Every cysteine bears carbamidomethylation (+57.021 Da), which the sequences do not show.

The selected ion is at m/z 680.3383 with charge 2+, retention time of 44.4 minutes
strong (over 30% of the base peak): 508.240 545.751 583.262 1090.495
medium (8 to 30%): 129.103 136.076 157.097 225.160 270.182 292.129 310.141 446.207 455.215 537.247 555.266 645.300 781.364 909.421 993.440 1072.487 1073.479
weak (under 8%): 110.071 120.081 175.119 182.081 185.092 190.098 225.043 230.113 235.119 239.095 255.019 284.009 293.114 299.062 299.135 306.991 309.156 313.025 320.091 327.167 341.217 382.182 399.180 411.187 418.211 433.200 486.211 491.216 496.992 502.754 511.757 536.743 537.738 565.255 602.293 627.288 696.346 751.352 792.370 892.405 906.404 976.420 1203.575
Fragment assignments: y1 182.08, y2 310.14, y3 411.19, y4 508.24, y5 645.30, y6 792.37, y7 906.40, y8 993.44, y9 1090.50, y9++ 545.75, y10 1203.58, y10++ 602.29, b2 157.10, b3 270.18, y2-H2O 292.13, y2-NH3 293.11, y4-NH3 491.22, y5-H2O 627.29, y8-NH3 976.42, y9-H2O 1072.49, y9-H2O++ 536.74, b8-NH3++ 418.21, a2 129.10, internal-PS 185.09, internal-TQ 230.11, internal-HP 235.12, internal-PSN 299.14, internal-PTQ-H2O 309.16, internal-PTQ 327.17, internal-NFH 399.18, internal-PSNF 446.21, internal-SNFH 486.21, internal-PSNFH 583.26, imm H 110.07, imm F 120.08, imm Y 136.08
Peptide matches:
  GVIPSNFHPTQY 99%
Precursor error: +0.1 ppm
Share of listed intensity explained: 76%
Species: Homo sapiens
Measured neutral mass: 1358.662 Da

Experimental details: The biological source of the sample is Homo sapiens. Peptides were fragmented with HCD.